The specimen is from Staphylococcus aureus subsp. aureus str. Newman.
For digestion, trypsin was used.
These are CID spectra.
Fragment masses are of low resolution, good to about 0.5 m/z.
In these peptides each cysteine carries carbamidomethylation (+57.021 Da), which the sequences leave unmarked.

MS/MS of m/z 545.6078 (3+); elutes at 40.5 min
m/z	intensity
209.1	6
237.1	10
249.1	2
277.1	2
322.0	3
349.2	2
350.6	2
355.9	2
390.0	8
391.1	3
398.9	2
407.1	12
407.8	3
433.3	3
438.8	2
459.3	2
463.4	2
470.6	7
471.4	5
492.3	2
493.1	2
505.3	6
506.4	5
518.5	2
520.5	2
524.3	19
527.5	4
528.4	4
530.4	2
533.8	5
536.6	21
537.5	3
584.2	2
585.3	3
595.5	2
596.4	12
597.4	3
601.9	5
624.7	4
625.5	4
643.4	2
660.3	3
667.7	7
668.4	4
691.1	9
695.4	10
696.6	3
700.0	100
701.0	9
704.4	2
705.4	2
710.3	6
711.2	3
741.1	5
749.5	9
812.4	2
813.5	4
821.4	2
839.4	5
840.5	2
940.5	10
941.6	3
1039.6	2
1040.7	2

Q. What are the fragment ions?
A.
209.1	a(2)+
237.1	b(2)+
433.3	b(4)+
596.4	b(5)+
597.4	b(5)+ M+1
601.9	y(10)++
691.1	y(12)-H2O++
695.4	b(6)+
696.6	b(6)+ M+1
700.0	y(12)++
710.3	y(6)+
711.2	y(6)+ M+1
749.5	y(13)++
839.4	y(7)+
840.5	y(7)+ M+1
940.5	y(8)+
941.6	y(8)+ M+1

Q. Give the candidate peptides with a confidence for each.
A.
  HVPVYVTEDM(ox)VGHK(+8) [near certain]

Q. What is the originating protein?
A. Small ribosomal subunit protein uS19 (rpsS, A6QJ88), residues 57 to 70.

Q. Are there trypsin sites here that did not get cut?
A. There are none.